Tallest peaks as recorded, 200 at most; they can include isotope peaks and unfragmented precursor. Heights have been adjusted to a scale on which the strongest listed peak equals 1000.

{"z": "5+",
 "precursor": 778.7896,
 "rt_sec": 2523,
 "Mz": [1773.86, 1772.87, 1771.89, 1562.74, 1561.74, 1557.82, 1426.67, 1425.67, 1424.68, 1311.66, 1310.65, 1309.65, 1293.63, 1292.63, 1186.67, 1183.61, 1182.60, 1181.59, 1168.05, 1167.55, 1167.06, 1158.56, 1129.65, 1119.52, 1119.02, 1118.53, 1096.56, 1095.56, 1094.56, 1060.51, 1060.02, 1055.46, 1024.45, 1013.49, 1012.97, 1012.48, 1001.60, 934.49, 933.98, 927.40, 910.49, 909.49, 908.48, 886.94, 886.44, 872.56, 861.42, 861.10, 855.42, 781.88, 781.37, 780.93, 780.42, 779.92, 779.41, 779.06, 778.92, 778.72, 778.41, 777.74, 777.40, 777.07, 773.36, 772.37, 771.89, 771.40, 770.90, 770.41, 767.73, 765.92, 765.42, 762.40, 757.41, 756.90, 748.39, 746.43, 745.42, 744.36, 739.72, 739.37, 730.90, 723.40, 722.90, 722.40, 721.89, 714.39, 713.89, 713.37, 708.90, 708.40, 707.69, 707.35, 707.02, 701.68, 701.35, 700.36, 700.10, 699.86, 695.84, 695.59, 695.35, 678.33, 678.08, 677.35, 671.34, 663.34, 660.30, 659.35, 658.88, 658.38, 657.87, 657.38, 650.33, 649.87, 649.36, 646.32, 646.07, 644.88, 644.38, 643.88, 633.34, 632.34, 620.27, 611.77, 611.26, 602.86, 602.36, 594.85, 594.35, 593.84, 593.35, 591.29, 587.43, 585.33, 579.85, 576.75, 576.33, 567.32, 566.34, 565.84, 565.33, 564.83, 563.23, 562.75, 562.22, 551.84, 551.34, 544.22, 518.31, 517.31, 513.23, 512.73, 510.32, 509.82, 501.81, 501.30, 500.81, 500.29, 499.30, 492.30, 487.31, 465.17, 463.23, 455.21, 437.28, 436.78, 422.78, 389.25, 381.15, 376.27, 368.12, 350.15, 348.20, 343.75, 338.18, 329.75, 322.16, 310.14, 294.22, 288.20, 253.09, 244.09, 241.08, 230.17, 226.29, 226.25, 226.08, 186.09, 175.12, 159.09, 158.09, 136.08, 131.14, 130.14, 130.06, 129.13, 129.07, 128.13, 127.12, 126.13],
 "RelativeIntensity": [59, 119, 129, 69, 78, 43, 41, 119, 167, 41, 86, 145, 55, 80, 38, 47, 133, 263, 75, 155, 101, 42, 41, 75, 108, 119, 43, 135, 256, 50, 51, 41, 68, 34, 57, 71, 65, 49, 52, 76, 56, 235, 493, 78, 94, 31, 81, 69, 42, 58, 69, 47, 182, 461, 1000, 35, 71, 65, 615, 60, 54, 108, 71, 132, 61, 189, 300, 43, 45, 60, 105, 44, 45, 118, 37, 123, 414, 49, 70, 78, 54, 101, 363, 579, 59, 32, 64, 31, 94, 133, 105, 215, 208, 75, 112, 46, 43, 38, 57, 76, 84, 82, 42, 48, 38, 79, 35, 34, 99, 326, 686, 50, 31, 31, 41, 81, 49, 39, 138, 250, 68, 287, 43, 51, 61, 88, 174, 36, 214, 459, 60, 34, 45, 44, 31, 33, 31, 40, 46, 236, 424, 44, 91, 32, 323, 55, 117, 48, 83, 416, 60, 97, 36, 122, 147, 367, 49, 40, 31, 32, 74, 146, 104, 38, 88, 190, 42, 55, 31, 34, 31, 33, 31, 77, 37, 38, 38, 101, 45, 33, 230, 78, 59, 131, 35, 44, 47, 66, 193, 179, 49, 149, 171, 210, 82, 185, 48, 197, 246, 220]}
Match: [TMT6plex]-K[TMT6plex]VGEEQGQENPPDHDPIHDQSWYLDQTLR
Match confidence: secure, 99%
Chemical formula: C164[13C]8H259N45[15N]2O56
Share of listed intensity explained: 66%
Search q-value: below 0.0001
From protein: Lysine-specific demethylase 3B (KDM3B, Q7LBC6)
Protein positions: 1631-1659
Organism: Homo sapiens
Residues the ladder does not order: G3-E4, P12-D13, H14-D15
What each peak is: 126.13 reporter, 127.12 reporter, 128.13 reporter, 129.13 reporter, 130.14 reporter, 131.14 reporter, 136.08 Imm-Y, 158.09 y1-NH3, 159.09 Imm-W, 175.12 y1, 186.09 int. QG, 226.08 int. EN-H2O, 230.17 tag ion, 244.09 int. EN, 253.09 int. DH, 288.20 y2, 294.22 b1++, 310.14 int. PPD, 322.16 int. WY-CO, 343.75 b2++, 348.20 int. PIH, 350.15 int. WY, 368.12 int. DHD, 381.15 int. HDQ, 389.25 y3, 436.78 b4++, 437.28 b4++ isotope, 463.23 int. WYL, 465.17 int. PDHD, 492.30 b5-H2O++, 499.30 y4-H2O, 500.29 y4-NH3, 501.30 b5++, 501.81 b5++ isotope, 517.31 y4, 518.31 y4 isotope, 562.22 int. PPDHD, 563.23 int. PPDHD isotope, 565.33 b6++, 565.84 b6++ isotope, 566.34 b6++ 2nd isotope, 585.33 b7-NH3++, 587.43 b1, 591.29 int. PIHDQ, 593.84 b7++, 594.35 b7++ isotope, 594.85 b7++ 2nd isotope, 632.34 y5, 633.34 y5 isotope, 646.32 y10-H2O++, 649.36 b8-NH3++, 649.87 b8-NH3++ isotope, 657.87 b8++, 658.38 b8++ isotope, 658.88 b8++ 2nd isotope, 707.02 b15+++, 707.35 b15+++ isotope, 707.69 b15+++ 2nd isotope, 713.89 b9-NH3++, 714.39 b9-NH3++ isotope, 722.40 b9++, 722.90 b9++ isotope, 723.40 b9++ 2nd isotope, 739.37 b16+++, 745.42 y6, 746.43 y6 isotope, 770.41 b10-H2O++, 770.90 b10-NH3++, 771.40 b10-NH3++ isotope, 772.37 y12-H2O++, 777.07 b17+++, 777.40 b17+++ isotope, 777.74 b17+++ 2nd isotope, 781.37 y12++, 781.88 y12++ isotope, 872.56 b4, 886.44 y14++, 886.94 y14++ isotope, 908.48 y7, 909.49 y7 isotope, 910.49 y7 2nd isotope, 933.98 b13++, 934.49 b13++ isotope, 1001.60 b5, 1012.48 y16++, 1060.02 b15++, 1060.51 b15++ isotope, 1094.56 y8, 1095.56 y8 isotope, 1096.56 y8 2nd isotope, 1118.53 y18++, 1119.02 y18++ isotope, 1119.52 y18++ 2nd isotope, 1129.65 b6, 1167.06 y19++, 1167.55 y19++ isotope, 1168.05 y19++ 2nd isotope, 1181.59 y9, 1182.60 y9 isotope, 1183.61 y9 2nd isotope, 1292.63 y10-NH3, 1293.63 y10-NH3 isotope, 1309.65 y10, 1310.65 y10 isotope, 1311.66 y10 2nd isotope, 1424.68 y11, 1425.67 y11 isotope, 1426.67 y11 2nd isotope, 1557.82 b10, 1561.74 y12, 1562.74 y12 isotope

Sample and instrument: The sample was taken from Homo sapiens. Recorded for this sample: strain: SaOS-2; material: osteosarcoma cells; tmt mix: MST4 overexpression and empty vector control, three replicates each. Protein digestion was performed with trypsin. The measurements used Orbitrap Fusion as the mass spectrometer and HCD for fragmentation.